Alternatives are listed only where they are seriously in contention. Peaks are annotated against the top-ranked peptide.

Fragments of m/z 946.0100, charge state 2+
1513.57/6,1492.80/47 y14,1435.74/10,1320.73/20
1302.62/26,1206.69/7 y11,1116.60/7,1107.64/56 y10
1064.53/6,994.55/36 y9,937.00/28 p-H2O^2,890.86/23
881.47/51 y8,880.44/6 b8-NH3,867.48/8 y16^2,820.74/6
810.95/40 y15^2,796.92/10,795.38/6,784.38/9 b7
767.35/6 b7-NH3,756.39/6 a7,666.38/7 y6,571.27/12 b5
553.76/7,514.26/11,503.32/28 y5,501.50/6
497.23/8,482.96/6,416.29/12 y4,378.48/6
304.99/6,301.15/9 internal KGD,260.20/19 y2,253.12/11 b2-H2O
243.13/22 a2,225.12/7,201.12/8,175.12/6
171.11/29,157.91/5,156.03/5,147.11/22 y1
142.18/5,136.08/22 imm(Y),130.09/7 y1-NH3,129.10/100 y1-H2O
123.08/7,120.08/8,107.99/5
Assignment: [Acetyl]-DIKGDNVLINTYSGVLK
Conf.: 99%
Theoretical neutral mass: 1890.0098 Da
Error: -2.3 ppm
Neutral mass: 1890.005 Da
Stretches of unproven order: G4-D5, N10-T11, G14-V15

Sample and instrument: Source organism: Homo sapiens. Experimental condition: tag: HA. The protease used was trypsin. The method of fragmentation was HCD.